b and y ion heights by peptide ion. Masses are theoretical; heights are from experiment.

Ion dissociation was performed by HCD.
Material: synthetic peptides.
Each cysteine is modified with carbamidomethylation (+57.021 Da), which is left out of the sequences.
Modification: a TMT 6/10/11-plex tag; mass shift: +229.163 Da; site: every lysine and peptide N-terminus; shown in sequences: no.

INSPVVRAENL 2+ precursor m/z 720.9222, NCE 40
740.4504=100 <b(5)>
544.3292=71 <b(3)>
343.2543=60 <b(1)>
1098.5902=56 <y(10)>
457.2972=47 <b(2)>
897.5153=34 <y(8)>
498.3136=31 <b(7)²⁺>
598.3535=29 <b(9)²⁺>
839.5188=29 <b(6)>
984.5472=21 <y(9)>
655.3749=16 <b(10)²⁺>
602.3256=13 <y(5)>
641.3820=10 <b(4)>
246.1448=9 <y(2)>
701.3940=7 <y(6)>
132.1019=4 <y(1)>
533.8322=4 <b(8)²⁺>
800.4625=3 <y(7)>
375.1874=2 <y(3)>

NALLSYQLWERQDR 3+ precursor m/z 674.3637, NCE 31
923.9861=100 <b(13)²⁺>
175.1190=65 <y(1)>
287.6564=33 <y(4)²⁺>
728.4504=26 <b(5)>
528.3343=20 <b(3)>
641.4184=20 <b(4)>
1019.5723=15 <b(7)>
839.4390=12 <y(13)²⁺>
891.5137=11 <b(6)>
415.2502=10 <b(2)>
1132.6564=9 <b(8)>
1447.7783=8 <b(10)>
344.2131=7 <b(1)>
803.9205=7 <y(12)²⁺>
866.4726=7 <b(12)²⁺>
418.2045=6 <y(3)>
747.3784=6 <y(11)²⁺>
802.4434=5 <b(11)²⁺>
690.8364=4 <y(10)²⁺>
290.1459=3 <y(2)>

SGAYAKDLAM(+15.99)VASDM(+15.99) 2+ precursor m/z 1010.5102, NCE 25
927.9872=100 <b(14)²⁺>
826.9578=69 <b(12)²⁺>
791.4392=50 <b(11)²⁺>
576.3267=30 <b(7)²⁺>
870.4738=29 <b(13)²⁺>
741.9050=23 <b(10)²⁺>
1151.6461=13 <b(7)>
439.1493=9 <y(4)>
668.3873=8 <b(9)²⁺>
538.2177=7 <y(5)>
608.3242=7 <b(4)>
368.1122=6 <y(3)>
632.8687=6 <b(8)²⁺>
869.3743=6 <y(8)>
1335.7672=6 <b(9)>
679.3613=5 <b(5)>
685.2531=5 <y(6)>
1036.6191=5 <b(6)>
166.0532=4 <y(1)>
317.2022=4 <b(1)>
445.2608=4 <b(3)>
1264.7301=4 <b(8)>
281.0802=3 <y(2)>
756.2903=3 <y(7)>

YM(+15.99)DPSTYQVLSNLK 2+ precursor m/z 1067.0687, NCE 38
376.2757=100 <y(1)>
393.2336=64 <b(1)>
690.4348=64 <y(4)>
655.2959=56 <b(3)>
489.3598=44 <y(2)>
803.5188=41 <y(5)>
603.4027=36 <y(3)>
1478.8416=31 <y(11)>
902.5872=21 <y(6)>
1030.6458=13 <y(7)>
540.2689=10 <b(2)>
1193.7091=10 <y(8)>
1294.7568=8 <y(9)>
940.4283=5 <b(6)>
1231.5503=5 <b(8)>
839.3807=3 <b(5)>
1103.4917=3 <b(7)>
1381.7888=3 <y(10)>

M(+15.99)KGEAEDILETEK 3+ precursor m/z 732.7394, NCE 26
618.3207=100 <b(7)²⁺>
674.8628=75 <b(8)²⁺>
731.4048=75 <b(9)²⁺>
735.4086=58 <y(4)>
795.9261=58 <b(10)²⁺>
606.3660=50 <y(3)>
848.4927=50 <y(5)>
376.2757=33 <y(1)>
961.5767=33 <y(6)>
505.3183=25 <y(2)>
460.7674=17 <b(4)²⁺>
560.8073=17 <b(6)²⁺>
846.4500=17 <b(11)²⁺>
910.9713=17 <b(12)²⁺>
1076.6036=8 <y(7)>

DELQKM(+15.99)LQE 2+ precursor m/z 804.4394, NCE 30
536.8238=100 <b(5)²⁺>
730.9128=96 <b(8)²⁺>
345.1971=88 <b(1)>
474.2397=86 <b(2)>
610.3415=67 <b(6)²⁺>
666.8835=58 <b(7)²⁺>
587.3238=49 <b(3)>
715.3824=47 <b(4)>
276.1190=12 <y(2)>
1021.5549=9 <y(6)>
1072.6403=9 <b(5)>
893.4964=7 <y(5)>
1134.6390=7 <y(7)>
1263.6816=7 <y(8)>
389.2031=4 <y(3)>
1219.6757=4 <b(6)>
447.2518=2 <y(5)²⁺>
536.2385=2 <y(4)>

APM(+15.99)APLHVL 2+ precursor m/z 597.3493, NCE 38
826.4694=100 <b(6)>
482.2678=97 <b(7)²⁺>
616.3326=94 <b(4)>
301.2073=49 <b(1)>
368.2292=35 <y(3)>
545.2955=22 <b(3)>
231.1703=10 <y(2)>
531.8020=10 <b(8)²⁺>
578.3661=8 <y(5)>
649.4032=7 <y(6)>
713.3854=7 <b(5)>
398.2601=3 <b(2)>
893.4913=2 <y(8)>
963.5283=2 <b(7)>
132.1019=1 <y(1)>

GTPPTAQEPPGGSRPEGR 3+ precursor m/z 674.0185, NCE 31
505.2623=100 <y(10)²⁺>
1011.5308=47 <b(8)>
894.9575=20 <b(16)²⁺>
232.1404=13 <y(2)>
388.2393=13 <b(2)>
816.9081=13 <y(16)²⁺>
1009.5174=7 <y(10)>

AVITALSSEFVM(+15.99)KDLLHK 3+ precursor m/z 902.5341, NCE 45
301.2073=100 <b(1)>
400.2757=99 <b(2)>
376.2757=86 <y(1)>
513.3598=69 <b(3)>
614.4075=44 <b(4)>
685.4446=43 <b(5)>
798.5287=24 <b(6)>
739.5027=21 <y(4)>
626.4187=16 <y(3)>
885.5607=16 <b(7)>
1101.6353=13 <b(9)>
854.5297=11 <y(5)>
1248.7037=7 <b(10)>